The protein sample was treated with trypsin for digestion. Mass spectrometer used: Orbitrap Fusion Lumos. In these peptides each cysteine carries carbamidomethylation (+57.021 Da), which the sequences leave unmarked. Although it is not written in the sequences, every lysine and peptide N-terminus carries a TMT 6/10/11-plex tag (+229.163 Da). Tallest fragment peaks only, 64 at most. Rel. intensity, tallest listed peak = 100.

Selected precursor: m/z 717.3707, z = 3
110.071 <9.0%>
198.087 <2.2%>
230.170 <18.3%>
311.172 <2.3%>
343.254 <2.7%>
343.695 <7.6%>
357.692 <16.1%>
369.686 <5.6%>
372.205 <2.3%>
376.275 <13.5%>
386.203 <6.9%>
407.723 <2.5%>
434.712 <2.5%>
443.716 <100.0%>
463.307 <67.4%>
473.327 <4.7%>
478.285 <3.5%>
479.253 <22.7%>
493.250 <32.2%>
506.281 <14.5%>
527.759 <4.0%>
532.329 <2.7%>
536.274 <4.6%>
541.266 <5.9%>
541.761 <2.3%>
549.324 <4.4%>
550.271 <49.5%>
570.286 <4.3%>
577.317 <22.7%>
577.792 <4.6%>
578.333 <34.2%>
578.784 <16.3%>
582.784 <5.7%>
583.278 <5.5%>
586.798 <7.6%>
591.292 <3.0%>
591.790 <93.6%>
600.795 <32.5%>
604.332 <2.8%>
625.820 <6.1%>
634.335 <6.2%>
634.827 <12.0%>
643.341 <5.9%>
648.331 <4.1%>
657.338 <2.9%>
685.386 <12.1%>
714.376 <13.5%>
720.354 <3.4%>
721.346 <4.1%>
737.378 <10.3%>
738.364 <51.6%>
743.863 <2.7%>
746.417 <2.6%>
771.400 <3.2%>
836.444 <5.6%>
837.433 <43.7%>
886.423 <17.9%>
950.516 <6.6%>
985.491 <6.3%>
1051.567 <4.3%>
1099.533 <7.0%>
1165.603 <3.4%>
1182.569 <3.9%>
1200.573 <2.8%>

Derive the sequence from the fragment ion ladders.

The precursor, m/z 717.3707 with charge state 3+, has neutral mass 2149.090 Da.

Reading from the C-terminal end, the y series starts at water plus a proton (19.018):
y1 376.275: +357.257 = K(+229.16)
y2 463.307: +87.032 = S
y3 578.333: +115.026 = a gap consistent with D
y4 738.364: +160.031 = C(+57.02)
y5 837.433: +99.069 = V
y6 950.516: +113.083 = L/I
y7 1051.567: +101.051 = T
y8 1165.603: +114.036 = N
From the last y ion to the whole peptide (MH+): 984.49 = a gap of unknown composition

Series: b; read from: N-terminus; start: a proton (1.007):
b2 506.281: +505.274 = maybe E + F, after taking off the terminal +229.16; order not shown
b3 577.317: +71.036 = A
b4 714.376: +137.059 = H
b5 771.400: +57.024 = G
b6 886.423: +115.023 = D
b7 985.491: +99.068 = V
b8 1099.533: +114.042 = N
b9 1200.573: +101.040 = T

So far the sequence reads (505.274 Da)AHGDVNTLVC(115.026 Da)SK, with masses in place of the unread parts. Each L may be isoleucine.

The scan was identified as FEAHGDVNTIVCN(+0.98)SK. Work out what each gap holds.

(+229.16)-FE accounts for the 505.274 gap (calc. 505.274).
N(+0.98) accounts for the 115.026 gap (calc. 115.027).
The peptide's calculated mass is 2149.088 Da.

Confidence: firm, 99%
Assignments:
443.716,b6^2
591.790,b9-H2O^2
463.307,y2
738.364,y4
550.271,b8^2
837.433,y5
578.333,y3
600.795,b9^2
493.250,b7^2
577.317,b3
230.170,cleaved tag
886.423,b6
357.692,b4^2
506.281,b2
376.275,y1
714.376,b4
110.071,Imm-H
1099.533,b8
386.203,b5^2
950.516,y6
985.491,b7
541.266,b8-H2O^2
369.686,y4^2
549.324,a3
1051.567,y7
648.331,b10-H2O^2
1182.569,b9-H2O
478.285,a2
720.354,y4-H2O
1165.603,y8
771.400,b5
657.338,b10^2
1200.573,b9
434.712,b6-H2O^2
541.761,b8-NH3^2